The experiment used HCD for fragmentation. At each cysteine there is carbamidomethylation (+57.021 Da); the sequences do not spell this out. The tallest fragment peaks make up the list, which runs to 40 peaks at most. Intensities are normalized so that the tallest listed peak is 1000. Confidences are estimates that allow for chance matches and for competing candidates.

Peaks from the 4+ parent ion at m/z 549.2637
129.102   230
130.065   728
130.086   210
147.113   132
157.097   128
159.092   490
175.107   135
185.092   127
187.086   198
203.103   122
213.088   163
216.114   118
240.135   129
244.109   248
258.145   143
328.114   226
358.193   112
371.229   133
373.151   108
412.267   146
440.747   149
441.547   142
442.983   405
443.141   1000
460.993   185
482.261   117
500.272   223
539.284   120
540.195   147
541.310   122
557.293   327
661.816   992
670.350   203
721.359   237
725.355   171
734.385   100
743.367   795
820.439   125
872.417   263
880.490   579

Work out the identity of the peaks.
129.102 y1-18
130.086 y1-17
147.113 y1
159.092 imm. W
185.092 PD-28 internal
213.088 PD internal
216.114 GW-28 internal
240.135 b2-18
244.109 GW internal
258.145 b2
328.114 PDD internal
371.229 b3
373.151 EGW internal
412.267 y3
440.747 y7(2+)
441.547 y11(3+)
443.141 PDDD internal
482.261 b4-18
500.272 b4
539.284 b5-18
540.195 PDDDP internal
541.310 y4
557.293 b5
661.816 y11(2+)
670.350 y5
734.385 PIEEHK internal
743.367 b6
872.417 b7
880.490 y7

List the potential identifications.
{"KELEGWEPDDDPIEEHKK": "near certain"}